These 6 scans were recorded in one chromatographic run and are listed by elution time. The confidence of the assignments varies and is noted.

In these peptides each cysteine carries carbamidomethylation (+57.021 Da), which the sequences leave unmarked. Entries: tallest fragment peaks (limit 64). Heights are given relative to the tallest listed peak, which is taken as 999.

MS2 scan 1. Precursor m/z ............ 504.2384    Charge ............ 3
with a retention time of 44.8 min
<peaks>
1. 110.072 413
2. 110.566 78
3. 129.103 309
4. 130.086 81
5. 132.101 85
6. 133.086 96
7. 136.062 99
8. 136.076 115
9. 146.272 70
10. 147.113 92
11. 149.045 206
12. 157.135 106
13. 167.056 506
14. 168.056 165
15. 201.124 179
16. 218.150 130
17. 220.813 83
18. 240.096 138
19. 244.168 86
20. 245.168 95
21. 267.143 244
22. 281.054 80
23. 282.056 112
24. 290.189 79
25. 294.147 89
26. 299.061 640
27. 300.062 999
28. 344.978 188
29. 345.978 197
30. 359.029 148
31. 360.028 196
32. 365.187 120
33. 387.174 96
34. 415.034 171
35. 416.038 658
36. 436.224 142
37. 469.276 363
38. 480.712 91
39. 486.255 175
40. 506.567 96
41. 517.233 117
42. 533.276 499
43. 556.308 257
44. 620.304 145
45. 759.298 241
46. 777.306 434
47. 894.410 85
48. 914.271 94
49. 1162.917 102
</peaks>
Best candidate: EMKGDTDISPAAM[+15.9949]K picked at isotope +1
Confidence in the match: 99%
Theoretical neutral mass: 1508.6851 Da
Peak labels: y1-H2O (129.103), y1-NH3 (130.086), y1 (147.113), y5++ (267.143), y2 (294.147), y3 (365.187), y4 (436.224), y5-CH4SO (469.276), b9-NH3++ (480.712), y5 (533.276), y6-CH4SO (556.308), y6 (620.304), b7-H2O (759.298), b7 (777.306)

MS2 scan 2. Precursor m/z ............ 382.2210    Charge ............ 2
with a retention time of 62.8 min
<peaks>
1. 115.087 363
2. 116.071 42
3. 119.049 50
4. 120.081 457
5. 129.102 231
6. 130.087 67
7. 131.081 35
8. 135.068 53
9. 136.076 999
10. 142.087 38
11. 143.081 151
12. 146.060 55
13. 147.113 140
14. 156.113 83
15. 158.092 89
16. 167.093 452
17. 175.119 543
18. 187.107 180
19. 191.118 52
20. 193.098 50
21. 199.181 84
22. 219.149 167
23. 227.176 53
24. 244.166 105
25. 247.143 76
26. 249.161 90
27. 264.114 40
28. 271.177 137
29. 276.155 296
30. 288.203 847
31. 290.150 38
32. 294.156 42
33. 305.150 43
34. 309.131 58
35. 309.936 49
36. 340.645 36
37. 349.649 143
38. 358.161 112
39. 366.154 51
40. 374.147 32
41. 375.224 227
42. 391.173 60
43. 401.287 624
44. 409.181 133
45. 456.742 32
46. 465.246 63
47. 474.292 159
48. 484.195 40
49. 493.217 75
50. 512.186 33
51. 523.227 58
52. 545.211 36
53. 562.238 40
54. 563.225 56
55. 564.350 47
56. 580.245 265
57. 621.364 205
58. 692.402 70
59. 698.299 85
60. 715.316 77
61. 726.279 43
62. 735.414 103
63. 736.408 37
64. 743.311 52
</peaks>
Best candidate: unidentified

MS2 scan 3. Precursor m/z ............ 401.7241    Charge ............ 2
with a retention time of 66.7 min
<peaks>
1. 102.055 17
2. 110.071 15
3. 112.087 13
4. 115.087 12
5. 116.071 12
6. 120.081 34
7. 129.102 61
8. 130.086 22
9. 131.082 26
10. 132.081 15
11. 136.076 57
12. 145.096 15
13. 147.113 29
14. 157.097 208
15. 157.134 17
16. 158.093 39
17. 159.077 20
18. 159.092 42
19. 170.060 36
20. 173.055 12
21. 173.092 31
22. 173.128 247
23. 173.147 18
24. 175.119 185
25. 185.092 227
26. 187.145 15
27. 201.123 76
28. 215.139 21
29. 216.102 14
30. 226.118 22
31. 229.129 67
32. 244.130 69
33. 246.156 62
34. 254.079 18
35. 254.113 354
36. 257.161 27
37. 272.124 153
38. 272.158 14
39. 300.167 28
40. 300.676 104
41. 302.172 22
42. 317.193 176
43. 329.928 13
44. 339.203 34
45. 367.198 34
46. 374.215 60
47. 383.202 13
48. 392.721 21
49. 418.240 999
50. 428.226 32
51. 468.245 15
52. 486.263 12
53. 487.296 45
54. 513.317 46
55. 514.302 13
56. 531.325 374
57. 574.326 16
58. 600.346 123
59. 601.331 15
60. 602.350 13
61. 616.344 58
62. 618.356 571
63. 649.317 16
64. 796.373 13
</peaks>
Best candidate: [+27.9949]-GVSLTAAR
Confidence in the match: 85%
Other contenders: anything else (prob. 15%)
Theoretical neutral mass: 801.4345 Da
Precursor error: -1.0 ppm
Peak labels: imm. R-NH3 (112.087), TA-CO internal (145.096), a2 (157.097), y1-NH3 (158.093), TA internal (173.092), SL-CO internal (173.128), y1 (175.119), b2 (185.092), LT-CO internal (187.145), SL internal (201.123), LT internal (215.139), y2-NH3 (229.129), a3 (244.130), y2 (246.156), b3-H2O (254.113), y5-H2O++ (257.161), b3 (272.124), y3-NH3 (300.167), y6-H2O++ (300.676), SLT internal (302.172), y3 (317.193), b4-H2O (367.198), precursor-H2O++ (392.721), y4 (418.240), b5-H2O (468.245), y5-H2O (513.317), y5-NH3 (514.302), y5 (531.325), y6-H2O (600.346), y6-NH3 (601.331), y6 (618.356)

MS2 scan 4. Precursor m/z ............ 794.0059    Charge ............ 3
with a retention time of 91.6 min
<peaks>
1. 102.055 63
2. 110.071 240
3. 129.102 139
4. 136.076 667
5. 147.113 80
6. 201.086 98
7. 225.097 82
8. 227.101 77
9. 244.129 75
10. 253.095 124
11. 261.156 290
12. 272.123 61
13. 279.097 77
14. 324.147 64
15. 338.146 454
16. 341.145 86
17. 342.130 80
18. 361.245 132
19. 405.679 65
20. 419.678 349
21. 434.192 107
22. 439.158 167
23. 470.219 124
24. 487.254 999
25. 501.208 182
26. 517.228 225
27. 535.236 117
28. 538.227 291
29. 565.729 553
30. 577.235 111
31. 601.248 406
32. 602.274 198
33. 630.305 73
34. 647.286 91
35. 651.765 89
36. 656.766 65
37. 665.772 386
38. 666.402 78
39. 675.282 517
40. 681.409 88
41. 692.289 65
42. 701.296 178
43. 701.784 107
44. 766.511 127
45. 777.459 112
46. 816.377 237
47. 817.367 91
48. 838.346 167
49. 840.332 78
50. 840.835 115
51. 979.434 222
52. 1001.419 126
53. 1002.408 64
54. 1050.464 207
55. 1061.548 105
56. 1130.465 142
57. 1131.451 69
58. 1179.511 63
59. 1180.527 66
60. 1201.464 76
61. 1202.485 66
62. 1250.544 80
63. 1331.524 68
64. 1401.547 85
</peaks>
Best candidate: [+27.9949]-SHGEVHYYEAEAYDVDPENK
Confidence in the match: 80%
Other contenders: S[+27.9949]HGEVHYYEAEAYDVDPENK (prob. 5%); anything else (prob. 15%)
Too few site-determining ions to place the modification firmly.
Peak labels for the leading candidate: imm. E (102.055), imm. H (110.071), y1-H2O (129.102), imm. Y (136.076), y1 (147.113), EA internal (201.086), a2 (225.097), PE internal (227.101), y4++ (244.129), b2 (253.095), y2 (261.156), AEA internal (272.123), YD internal (279.097), b6++ (338.146), PEN internal (341.145), DPE internal (342.130), b7++ (419.678), b4 (439.158), y4-NH3 (470.219), y4 (487.254), b8++ (501.208), y9-NH3++ (517.228), b5 (538.227), b9++ (565.729), b10++ (601.248), y5 (602.274), a6 (647.286), b11-H2O++ (656.766), b11++ (665.772), b6 (675.282), b12-H2O++ (692.289), b12++ (701.296), y7 (816.377), b7 (838.346), b14++ (840.332), b14++ isotope (840.835), y8 (979.434), b8 (1001.419), y9 (1050.464), b9 (1130.465), y10 (1179.511), y11 (1250.544), b12 (1401.547)

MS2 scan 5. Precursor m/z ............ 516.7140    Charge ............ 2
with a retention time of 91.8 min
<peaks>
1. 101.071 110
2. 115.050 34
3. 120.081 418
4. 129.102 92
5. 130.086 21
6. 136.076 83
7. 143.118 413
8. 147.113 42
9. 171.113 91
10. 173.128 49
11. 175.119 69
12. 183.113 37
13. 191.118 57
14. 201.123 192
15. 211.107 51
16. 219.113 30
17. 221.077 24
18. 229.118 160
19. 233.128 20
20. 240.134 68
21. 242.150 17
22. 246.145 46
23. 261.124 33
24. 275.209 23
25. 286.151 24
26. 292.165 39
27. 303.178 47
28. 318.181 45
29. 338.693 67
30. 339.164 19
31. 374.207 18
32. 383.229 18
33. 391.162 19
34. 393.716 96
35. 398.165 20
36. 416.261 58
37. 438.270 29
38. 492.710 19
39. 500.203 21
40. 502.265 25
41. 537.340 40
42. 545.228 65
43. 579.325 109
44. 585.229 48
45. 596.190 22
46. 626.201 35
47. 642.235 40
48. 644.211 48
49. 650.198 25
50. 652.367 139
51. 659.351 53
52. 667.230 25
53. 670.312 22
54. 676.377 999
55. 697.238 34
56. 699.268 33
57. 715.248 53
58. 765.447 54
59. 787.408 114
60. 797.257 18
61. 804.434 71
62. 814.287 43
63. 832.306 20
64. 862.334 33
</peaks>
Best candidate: GIFAGDINSD with an aluminium ion in place of three protons (+23.958 Da); the site is not settled
Confidence in the match: 65%
Other contenders: anything else (prob. 35%)
Peak labels: imm. F (120.081), a2 (143.118), b2 (171.113), y2 (221.077), b3 (318.181), b6 (585.229), y6-H2O (626.201), y6 (644.211), y7-H2O (697.238), y7 (715.248)

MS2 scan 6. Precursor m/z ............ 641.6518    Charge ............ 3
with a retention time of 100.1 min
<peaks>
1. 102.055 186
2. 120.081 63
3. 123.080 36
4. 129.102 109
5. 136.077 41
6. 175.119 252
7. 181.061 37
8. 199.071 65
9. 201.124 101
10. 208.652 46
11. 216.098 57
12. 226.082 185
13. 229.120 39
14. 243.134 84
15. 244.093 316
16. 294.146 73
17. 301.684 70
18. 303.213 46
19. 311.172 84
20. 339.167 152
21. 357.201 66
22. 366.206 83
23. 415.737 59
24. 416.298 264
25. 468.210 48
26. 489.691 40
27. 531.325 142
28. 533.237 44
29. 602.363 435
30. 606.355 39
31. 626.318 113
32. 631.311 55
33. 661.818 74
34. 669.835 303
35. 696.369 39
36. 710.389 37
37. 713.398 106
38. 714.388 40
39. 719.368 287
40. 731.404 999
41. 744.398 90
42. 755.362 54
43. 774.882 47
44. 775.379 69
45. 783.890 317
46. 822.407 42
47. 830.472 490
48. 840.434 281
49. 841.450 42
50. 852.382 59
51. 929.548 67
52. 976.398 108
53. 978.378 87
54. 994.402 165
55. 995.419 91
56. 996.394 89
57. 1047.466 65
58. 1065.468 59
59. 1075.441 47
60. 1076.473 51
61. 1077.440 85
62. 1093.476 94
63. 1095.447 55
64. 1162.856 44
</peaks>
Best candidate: ENLEVSGENVVEADLKR, carrying a sodium ion in place of a proton (+21.982 Da) at an undetermined site
Confidence in the match: 90%
Peak labels: a1 (102.055), y1 (175.119), EV-CO internal (201.124), y3++ (208.652), a2 (216.098), b2-H2O (226.082), EV internal (229.120), LE internal (243.134), b2 (244.093), y5++ (301.684), y2 (303.213), b3-H2O (339.167), y6-H2O++ (357.201), y6++ (366.206), y7++ (415.737), y3 (416.298), b4-H2O (468.210), y4 (531.325), y5 (602.363), y11++ (626.318), y12++ (669.835), y6-H2O (713.398), y13++ (719.368), y6 (731.404), y14-H2O++ (774.882), y14-NH3++ (775.379), y14++ (783.890), y7 (830.472), y15++ (840.434), y8 (929.548), b9-H2O (976.398), b9 (994.402), b10 (1093.476)

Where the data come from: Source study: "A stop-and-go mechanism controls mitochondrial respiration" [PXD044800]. The sample was taken from Saccharomyces cerevisiae. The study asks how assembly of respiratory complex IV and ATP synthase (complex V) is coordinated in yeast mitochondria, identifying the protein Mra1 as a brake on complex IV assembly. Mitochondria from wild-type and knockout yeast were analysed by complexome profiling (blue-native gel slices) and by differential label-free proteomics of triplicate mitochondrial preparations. Sample details: material: mitochondria. Protease used: trypsin. Run on Orbitrap Exploris 480.